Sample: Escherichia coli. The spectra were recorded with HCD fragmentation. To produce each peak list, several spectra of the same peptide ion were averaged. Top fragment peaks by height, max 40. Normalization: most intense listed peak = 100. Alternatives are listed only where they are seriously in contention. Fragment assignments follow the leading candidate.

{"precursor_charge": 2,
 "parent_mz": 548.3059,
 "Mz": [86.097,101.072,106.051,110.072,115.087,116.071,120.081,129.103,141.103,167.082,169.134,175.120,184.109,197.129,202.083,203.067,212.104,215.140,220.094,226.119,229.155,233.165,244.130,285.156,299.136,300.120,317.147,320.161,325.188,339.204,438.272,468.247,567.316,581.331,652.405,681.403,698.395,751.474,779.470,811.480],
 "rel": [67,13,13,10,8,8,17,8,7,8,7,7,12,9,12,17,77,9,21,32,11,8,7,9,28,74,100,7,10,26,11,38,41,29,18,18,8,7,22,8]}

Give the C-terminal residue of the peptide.
S = serine.

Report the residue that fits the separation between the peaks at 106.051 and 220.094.
Observed difference: 114.043. Matching residue: asparagine (N). Residue mass: 114.043.

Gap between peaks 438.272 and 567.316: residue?
The gap comes to 129.044. The residue that fits is glutamate (E), residue mass 129.043.

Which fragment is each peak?
y1 (106.051), y2 (220.094), y3 (317.147), b2 (197.129), b3 (325.188), b4 (438.272), b5 (567.316), b7 (779.470), y2-H2O (202.083), y2-NH3 (203.067), y3-H2O (299.136), y3-NH3 (300.120), a2 (169.134), a7 (751.474), internal-PN-CO (184.109), internal-PN (212.104), internal-PQ (226.119), internal-PQL (339.204), internal-PQLE (468.247), internal-PQLEI (581.331), L/I immonium (86.097), Q immonium (101.072)

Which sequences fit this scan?
VPQLEIVPNS, 99%

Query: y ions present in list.
y1, y2 and y3.

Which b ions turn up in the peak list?
b2, b3, b4, b5 and b7.

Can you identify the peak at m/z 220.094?
m/z 220.094, ion y2, the last 2 residues (NS), charge 1+.

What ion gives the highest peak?
The ion at m/z 317.147 is y3, corresponding to the last 3 residues (PNS), charge 1+.